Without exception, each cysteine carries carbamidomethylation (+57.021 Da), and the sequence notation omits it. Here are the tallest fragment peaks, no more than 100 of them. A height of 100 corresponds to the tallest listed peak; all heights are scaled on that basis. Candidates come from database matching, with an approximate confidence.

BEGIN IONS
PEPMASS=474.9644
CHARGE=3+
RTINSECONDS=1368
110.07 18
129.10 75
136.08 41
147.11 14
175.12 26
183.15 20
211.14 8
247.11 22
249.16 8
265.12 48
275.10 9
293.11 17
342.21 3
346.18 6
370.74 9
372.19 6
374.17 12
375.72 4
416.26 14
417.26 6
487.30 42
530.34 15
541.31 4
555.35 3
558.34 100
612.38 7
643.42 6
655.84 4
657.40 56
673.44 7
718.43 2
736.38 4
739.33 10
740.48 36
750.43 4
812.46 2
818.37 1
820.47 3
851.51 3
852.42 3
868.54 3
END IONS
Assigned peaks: 147.11 = y1 +K, 417.26 = y3 +NR, 530.34 = y4 +I, 643.42 = y5 +L, 740.48 = y6 +P, 370.74 = y6²⁺, 868.54 = y7 +Q, 555.35 = b5, 342.21 = b6²⁺ +Q, 129.10 = y1-H2O, 851.51 = y7-NH3
Best candidate: LKEALQPLINRK
Conf.: 90%
Formula: C64H115N19O17 | Calculated monoisotopic mass: 1421.8718 Da | Precursor mass error: -0.3 ppm | Bond coverage: 6 of 11 | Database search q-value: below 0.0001 | Protein: Dedicator of cytokinesis protein 7 (DOCK7, Q96N67) | Residues: 2101-2112 | Measured neutral mass: 1421.871 Da | Residues whose order the peaks leave open: L1-L5, N10-R11

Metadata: The analysed material came from Homo sapiens. The study asks how cells balance plasma membrane budding and late endosome fusion in extracellular vesicle release, following up a CRISPRa screen that identified MARCKSL1 as a regulator of CD63 surface display. These runs are gel bands from TurboID proximity biotinylation pull-downs used to find MARCKSL1 interaction partners in human cells. Protease for the digest: trypsin. Fragmentation mode: HCD.